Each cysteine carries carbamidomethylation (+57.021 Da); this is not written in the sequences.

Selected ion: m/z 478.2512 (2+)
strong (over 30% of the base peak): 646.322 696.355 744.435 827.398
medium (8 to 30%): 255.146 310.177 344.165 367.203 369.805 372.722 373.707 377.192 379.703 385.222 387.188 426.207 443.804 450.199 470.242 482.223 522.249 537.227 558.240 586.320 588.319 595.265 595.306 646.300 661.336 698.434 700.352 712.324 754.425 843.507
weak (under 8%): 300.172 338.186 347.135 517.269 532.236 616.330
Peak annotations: y7 = 827.398, y6 = 696.355, b6 = 646.322, y2 = 310.177, y5 = 595.306, y4 = 482.223, internal TLGD = 387.188, b3-NH3 = 344.165
Suggested sequence: KMTLGDYK
Est. probability: 0.99
Molecular formula: C42H70N10O13S
Theoretical neutral mass: 954.4845 Da
Share of listed intensity explained: 50%
Bond coverage: 5 of 7
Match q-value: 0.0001
Protein: Thiol:disulfide interchange protein, hypothetical (BruAb1_1956, Q57AS4)
Residues: 109-116
Neutral mass: 954.488 Da
Order taken from the database: G5-D6, Y7-K8

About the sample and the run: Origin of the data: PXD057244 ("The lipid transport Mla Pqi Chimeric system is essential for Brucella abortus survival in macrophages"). The specimen is from Brucella abortus. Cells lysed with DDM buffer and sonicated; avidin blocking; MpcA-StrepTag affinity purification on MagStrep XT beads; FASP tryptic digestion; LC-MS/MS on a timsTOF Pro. The proteins were cleaved with trypsin. Source instrument: timsTOF Pro.